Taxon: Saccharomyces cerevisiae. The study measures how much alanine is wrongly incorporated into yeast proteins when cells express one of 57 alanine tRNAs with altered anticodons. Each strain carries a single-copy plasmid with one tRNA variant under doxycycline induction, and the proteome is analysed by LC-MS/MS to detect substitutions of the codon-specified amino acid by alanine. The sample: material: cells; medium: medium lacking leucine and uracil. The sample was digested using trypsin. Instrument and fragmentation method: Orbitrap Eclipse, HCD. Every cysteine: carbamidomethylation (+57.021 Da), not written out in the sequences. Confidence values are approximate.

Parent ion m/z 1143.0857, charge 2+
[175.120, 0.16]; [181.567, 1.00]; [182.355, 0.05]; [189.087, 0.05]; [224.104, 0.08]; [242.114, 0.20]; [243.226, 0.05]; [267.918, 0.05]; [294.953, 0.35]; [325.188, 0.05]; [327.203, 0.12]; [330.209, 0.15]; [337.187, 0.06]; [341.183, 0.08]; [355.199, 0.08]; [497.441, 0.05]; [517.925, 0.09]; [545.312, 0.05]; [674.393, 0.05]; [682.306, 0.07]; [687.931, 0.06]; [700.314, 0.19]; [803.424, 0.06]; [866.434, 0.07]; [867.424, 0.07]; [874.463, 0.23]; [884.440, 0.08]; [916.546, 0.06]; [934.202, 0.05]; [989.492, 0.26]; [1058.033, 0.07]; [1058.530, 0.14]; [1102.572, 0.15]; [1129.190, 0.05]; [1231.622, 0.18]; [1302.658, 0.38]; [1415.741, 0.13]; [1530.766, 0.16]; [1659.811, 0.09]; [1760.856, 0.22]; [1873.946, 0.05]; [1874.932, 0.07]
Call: AVPGSITEDIAEIDAELSALDR (prob. 99%)
Modifications: none
Molecular formula: C97H161N25O38
Share of listed intensity explained: 49%
Backbone bonds with an ion: 14 of 21
Protein match: Conserved oligomeric Golgi complex subunit 8 (COG8, Q04632)
Fragment assignments: y1+ (175.120), internal-PGS-H2O (224.104), internal-PGS (242.114), b4+ (325.188), internal-VPGS (341.183), internal-PGSI (355.199), y7+ (803.424), y8+ (874.463), y9+ (989.492), y20++ (1058.033), y20++ isotope (1058.530), y10+ (1102.572), y11+ (1231.622), y12+ (1302.658), y13+ (1415.741), y14+ (1530.766), y15+ (1659.811), y16+ (1760.856), y17+ (1873.946)